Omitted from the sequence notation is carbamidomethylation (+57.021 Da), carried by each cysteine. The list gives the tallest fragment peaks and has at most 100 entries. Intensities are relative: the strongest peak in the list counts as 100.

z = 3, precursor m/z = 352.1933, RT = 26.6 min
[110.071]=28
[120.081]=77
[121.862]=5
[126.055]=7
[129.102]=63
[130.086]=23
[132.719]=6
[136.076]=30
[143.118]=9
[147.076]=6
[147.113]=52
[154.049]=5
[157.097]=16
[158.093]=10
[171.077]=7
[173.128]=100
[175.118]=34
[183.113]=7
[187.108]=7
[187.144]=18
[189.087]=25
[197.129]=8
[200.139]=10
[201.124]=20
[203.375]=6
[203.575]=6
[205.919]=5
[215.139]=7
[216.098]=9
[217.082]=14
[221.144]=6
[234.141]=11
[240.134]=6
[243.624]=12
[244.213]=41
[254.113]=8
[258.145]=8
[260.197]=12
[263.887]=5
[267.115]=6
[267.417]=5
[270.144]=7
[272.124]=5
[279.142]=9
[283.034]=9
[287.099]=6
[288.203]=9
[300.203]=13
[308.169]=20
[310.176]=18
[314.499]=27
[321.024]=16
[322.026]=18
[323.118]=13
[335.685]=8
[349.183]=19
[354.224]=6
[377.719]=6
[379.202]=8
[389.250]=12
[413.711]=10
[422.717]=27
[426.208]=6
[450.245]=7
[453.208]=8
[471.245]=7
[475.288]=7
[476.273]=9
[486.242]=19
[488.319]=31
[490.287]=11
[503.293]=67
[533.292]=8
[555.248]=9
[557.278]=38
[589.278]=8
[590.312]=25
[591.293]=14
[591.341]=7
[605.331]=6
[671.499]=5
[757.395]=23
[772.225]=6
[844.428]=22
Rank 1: LPSSIAHSSR
Confidence: near certain
Elemental formula: C44H75N15O15
Error: +1.3 ppm
Cleavages seen: 8 of 9
Residues whose order the peaks leave open: none
Fragment ions:
ion	m/z
y5	557.278
y1	175.118
immonium H	110.071
y8^2	422.717
y9^3	314.499
y7	757.395
y8	844.428
y3	349.183
y4	486.242
y4^2	243.624
y8-18^2	413.711
y1-17	158.093
y5^2	279.142
y7^2	379.202
y6^2	335.685
int(PSS-18)	254.113
y9^2	471.245
int(PSS)	272.124

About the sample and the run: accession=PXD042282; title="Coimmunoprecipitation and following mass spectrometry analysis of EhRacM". This one is from Entamoeba histolytica HM-1:IMSS. Protein cleavage by trypsin. Data acquired on Orbitrap Fusion Lumos.